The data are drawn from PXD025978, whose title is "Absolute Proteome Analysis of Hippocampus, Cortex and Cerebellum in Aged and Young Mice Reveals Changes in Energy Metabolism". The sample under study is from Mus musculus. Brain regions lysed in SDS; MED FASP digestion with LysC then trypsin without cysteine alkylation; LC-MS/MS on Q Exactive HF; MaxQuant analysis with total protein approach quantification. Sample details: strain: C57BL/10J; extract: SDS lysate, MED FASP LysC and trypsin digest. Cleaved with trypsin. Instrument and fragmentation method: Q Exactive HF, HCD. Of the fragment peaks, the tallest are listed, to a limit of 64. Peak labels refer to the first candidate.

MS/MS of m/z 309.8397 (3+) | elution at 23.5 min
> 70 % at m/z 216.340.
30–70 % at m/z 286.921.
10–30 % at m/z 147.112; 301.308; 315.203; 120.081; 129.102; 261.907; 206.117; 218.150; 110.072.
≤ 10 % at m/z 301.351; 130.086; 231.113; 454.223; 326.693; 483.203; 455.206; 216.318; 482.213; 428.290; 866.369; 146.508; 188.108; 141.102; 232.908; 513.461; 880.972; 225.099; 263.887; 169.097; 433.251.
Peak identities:
| m/z | ion |
|---|---|
| 147.112 | y(1) |
| 218.150 | y(2) |
| 315.203 | y(3) |
| 428.290 | y(4) |
| 326.693 | y(6)^2 |
| 129.102 | y(1)-18 |
| 130.086 | y(1)-17 |
| 482.213 | b(4)-18 |
| 483.203 | b(4)-17 |
| 110.072 | immonium H |
| 120.081 | immonium F |
ID: QFSHIPAK - very strong
Modifications: none
Elemental formula: C43H66N12O11
Monoisotopic mass: 926.4974 Da
Mass error: -0.1 ppm
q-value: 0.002
Protein match: Calmodulin-regulated spectrin-associated protein 2 (Camsap2, Q8C1B1)
Species: Mus musculus
Order not fixed by the main ion series: Q1-F2, S3-H4